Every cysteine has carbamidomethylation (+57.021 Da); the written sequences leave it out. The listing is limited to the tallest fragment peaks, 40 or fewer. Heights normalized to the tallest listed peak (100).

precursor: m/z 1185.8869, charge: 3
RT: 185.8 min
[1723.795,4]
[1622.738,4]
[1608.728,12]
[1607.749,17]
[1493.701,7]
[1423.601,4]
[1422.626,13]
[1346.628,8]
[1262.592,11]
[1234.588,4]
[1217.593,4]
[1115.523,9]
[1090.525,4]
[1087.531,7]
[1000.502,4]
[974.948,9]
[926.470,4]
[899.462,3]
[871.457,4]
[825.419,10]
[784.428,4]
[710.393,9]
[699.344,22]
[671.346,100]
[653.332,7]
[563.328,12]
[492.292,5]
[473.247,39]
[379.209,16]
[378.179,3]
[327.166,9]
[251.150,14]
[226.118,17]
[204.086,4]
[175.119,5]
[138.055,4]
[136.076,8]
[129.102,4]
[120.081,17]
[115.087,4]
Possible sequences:
* LHQLAFDTYQEFNPQTSLCFS[Formyl]ESIPTPSNR - 85%
Modified residues: formylation on S21 | Monoisotopic mass: 3554.6412 Da | Precursor error: -0.7 ppm | Share of listed intensity explained: 83% | Protein match: Isoform 2 of Somatotropin (GH1, P01241-2) | Observed mass: 3554.639 Da
Fragment ions: 120.081 = imm. F | 136.076 = imm. Y | 175.119 = y1 | 226.118 = internal-PQ | 251.150 = b2 | 327.166 = y6-H2O(2+) | 379.209 = b3 | 473.247 = y4 | 492.292 = b4 | 563.328 = b5 | 653.332 = y6-H2O | 671.346 = y6 | 710.393 = b6 | 784.428 = y7 | 825.419 = b7 | 871.457 = y8 | 926.470 = b8 | 974.948 = y17(2+) | 1000.502 = y9 | 1115.523 = y10 | 1217.593 = b10 | 1262.592 = y11 | 1346.628 = b11 | 1422.626 = y12 | 1493.701 = b12 | 1607.749 = b13 | 1622.738 = y14 | 1723.795 = y15

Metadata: This sample is of Homo sapiens origin. Frozen tumor tissue digested with trypsin; label-free nanoLC-MS/MS on Ultimate 3000 RSLC with EASY-Spray C18 50 cm column coupled to Q Exactive Plus, data-dependent top-15 HCD acquisition. The sample: material: tumor tissue; clinical group: adamantinomatous craniopharyngioma. Digestion was done with trypsin. The peptide ions were fragmented by HCD; the mass spectrometer was Q Exactive Plus.